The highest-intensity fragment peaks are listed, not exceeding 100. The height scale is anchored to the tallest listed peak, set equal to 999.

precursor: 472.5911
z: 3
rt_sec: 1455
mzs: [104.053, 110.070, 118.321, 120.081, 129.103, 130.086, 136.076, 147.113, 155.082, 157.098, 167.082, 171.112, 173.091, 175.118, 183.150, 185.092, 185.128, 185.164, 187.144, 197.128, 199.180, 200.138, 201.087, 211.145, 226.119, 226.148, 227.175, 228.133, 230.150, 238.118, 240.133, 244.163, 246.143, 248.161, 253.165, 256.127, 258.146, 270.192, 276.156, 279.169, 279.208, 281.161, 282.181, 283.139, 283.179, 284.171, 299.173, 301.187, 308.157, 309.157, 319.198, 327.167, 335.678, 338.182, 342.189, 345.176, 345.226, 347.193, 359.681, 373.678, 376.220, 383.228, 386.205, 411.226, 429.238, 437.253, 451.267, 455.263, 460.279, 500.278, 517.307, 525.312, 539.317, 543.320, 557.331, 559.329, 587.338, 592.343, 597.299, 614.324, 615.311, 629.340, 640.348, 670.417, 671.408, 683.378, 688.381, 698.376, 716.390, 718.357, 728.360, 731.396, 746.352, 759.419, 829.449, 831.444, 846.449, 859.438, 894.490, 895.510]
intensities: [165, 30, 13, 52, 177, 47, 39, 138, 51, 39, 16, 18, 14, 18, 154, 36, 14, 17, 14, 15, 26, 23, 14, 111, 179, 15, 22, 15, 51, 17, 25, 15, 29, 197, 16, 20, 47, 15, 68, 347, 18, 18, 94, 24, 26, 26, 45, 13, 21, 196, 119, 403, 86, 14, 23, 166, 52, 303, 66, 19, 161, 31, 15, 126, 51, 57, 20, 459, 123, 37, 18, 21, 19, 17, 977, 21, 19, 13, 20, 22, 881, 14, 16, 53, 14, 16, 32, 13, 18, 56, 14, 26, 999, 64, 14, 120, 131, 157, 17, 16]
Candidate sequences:
1. LRTEDMLPIAEK: 99%
PTMs: none
Mass error: +1.7 ppm
Share of listed intensity explained: 59%
Cleavages seen: 8 of 11
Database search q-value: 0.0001
From protein: Pyruvate carboxylase subunit B (pycB, Q6M0D1)
Position in protein: 21-32
Taxon: Methanococcus maripaludis
Fragment annotation: imm(M) = 104.053, y1-H2O = 129.103, y1-NH3 = 130.086, y1 = 147.113, int. AE-CO = 173.091, int. LP-CO = 183.150, int. IA = 185.128, int. AE = 201.087, int. LP = 211.145, b2-NH3 = 253.165, y2-H2O = 258.146, b2 = 270.192, y2 = 276.156, y5(2+) = 279.169, int. PIA = 282.181, b5(2+) = 308.157, y3 = 347.193, b6(2+) = 373.678, int. PIAE = 411.226, y4 = 460.279, y5-H2O = 539.317, y5 = 557.331, b5-H2O = 597.299, b5 = 615.311, y6 = 670.417, a6 = 718.357, b6 = 746.352, a7 = 831.444, b7 = 859.438

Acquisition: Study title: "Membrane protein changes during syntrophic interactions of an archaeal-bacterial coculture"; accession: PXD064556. Organisms in this study: Nitratidesulfovibrio vulgaris str. Hildenborough and Methanococcus maripaludis S2. Sample details: treatment: monoculture; material: whole cells; medium: CCMA medium, anaerobic, 37 °C; time: stationary phase. Cleavage enzyme: trypsin. Setup: Orbitrap Exploris 480, HCD.